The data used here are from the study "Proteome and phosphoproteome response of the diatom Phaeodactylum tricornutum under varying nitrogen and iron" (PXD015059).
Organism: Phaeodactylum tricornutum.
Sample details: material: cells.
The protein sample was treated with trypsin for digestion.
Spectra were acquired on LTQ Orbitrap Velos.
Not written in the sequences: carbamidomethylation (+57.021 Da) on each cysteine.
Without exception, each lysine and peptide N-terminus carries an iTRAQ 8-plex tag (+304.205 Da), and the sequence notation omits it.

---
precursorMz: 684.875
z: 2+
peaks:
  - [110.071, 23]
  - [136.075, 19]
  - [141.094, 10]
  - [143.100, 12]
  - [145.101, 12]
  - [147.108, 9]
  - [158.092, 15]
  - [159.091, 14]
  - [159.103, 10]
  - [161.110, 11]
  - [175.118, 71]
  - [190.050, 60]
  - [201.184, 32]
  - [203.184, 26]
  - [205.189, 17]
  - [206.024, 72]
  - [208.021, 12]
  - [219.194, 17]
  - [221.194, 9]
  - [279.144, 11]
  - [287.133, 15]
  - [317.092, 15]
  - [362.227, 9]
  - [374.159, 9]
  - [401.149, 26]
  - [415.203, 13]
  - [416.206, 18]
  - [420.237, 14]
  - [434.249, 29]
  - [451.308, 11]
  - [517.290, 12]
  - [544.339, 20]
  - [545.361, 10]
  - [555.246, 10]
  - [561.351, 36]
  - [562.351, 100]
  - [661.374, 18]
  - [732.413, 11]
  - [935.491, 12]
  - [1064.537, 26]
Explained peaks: {"175.118": "y1", "935.491": "y8", "434.249": "b1", "661.374": "b3", "732.413": "b4", "158.092": "y1-NH3", "287.133": "y2-NH3"}
Suggested sequence: ELNAFSVER, 98%
Formula: C53[13C]7H97N16[15N]O19; Calculated monoisotopic mass: 1367.7352 Da; Explained intensity: 20%; Bond coverage: 4 of 8; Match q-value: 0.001; Protein: Carbonic anhydrase (PTTT1_LOCUS47128, A0A8J9SGD9); Residues: 126-134; Organism: Phaeodactylum tricornutum; Neutral mass: 1367.735 Da; Stretches of unproven order: L2-N3, F5-E8